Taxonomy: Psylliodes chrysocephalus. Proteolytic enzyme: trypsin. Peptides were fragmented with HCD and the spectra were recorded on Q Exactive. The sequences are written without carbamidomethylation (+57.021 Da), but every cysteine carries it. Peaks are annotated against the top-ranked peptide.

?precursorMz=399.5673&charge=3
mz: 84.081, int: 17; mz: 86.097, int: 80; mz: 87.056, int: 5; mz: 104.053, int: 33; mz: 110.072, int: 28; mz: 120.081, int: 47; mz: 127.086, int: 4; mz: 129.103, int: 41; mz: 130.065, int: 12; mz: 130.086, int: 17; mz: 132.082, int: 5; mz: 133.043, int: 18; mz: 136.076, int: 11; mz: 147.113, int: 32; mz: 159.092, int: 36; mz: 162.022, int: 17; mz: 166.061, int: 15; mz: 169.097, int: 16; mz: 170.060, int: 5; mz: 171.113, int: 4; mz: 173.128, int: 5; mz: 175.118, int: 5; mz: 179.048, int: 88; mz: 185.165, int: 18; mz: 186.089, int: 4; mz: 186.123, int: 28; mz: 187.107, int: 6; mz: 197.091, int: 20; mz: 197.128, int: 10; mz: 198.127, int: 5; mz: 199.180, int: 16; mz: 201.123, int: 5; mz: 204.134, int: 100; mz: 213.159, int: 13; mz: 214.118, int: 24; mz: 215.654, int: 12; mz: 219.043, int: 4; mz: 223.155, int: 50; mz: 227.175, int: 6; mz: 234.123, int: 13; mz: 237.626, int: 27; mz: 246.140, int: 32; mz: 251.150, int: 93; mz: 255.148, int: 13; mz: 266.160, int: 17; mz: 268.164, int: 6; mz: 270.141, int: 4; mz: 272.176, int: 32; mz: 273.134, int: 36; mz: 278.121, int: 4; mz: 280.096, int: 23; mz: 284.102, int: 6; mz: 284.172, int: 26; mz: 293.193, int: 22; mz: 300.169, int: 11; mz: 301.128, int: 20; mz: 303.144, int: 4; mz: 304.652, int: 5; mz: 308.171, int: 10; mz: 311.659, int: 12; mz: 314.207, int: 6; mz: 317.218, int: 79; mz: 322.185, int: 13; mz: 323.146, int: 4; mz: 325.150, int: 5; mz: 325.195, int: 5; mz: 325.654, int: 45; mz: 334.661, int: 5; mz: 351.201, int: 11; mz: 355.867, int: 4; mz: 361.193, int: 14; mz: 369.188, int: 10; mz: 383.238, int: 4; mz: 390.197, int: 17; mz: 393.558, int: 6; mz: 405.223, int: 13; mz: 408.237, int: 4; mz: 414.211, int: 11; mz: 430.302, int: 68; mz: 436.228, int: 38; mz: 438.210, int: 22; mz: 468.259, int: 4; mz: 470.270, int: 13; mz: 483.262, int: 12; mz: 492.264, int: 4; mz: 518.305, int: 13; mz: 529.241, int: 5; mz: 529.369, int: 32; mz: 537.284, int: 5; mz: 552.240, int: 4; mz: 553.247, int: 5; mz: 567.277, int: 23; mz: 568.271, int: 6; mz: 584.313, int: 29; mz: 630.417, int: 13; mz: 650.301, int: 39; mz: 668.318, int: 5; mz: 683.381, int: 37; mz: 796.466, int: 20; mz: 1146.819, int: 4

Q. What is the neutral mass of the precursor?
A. It comes to 1195.680 Da, via (m/z − 1.00728) × 3.

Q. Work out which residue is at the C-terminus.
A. K (lysine).

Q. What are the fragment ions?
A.
y2	204.134
b2	251.150
imm. L/I	86.097
y3	317.218
y4	430.302
a2	223.155
b6-H2O++	325.654
y1-H2O	129.103
b6-H2O	650.301
b4	436.228
imm. M	104.053
y1	147.113
y5	529.369
imm. H	110.072
y2-H2O	186.123
int VL-CO	185.165
imm. K-NH3	84.081
y1-NH3	130.086
int LL-CO	199.180
int VL	213.159
y6	630.417
y4++	215.654
b3	308.171
y2-NH3	187.107
precursor-H2O+++	393.558
int TVL	314.207
int LL	227.175
int TV	201.123
int TV-CO	173.128
b6++	334.661
b6	668.318
a4	408.237
int HGQ	323.146
int LG	171.113

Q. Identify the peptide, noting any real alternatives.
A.
1. LHGQMTVLLGK (secure, 99%)

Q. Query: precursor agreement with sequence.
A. From the calculated m/z, 399.5655, an error of +4.5 ppm follows.

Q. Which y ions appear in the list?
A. y1, y2, y3, y4, y5 and y6.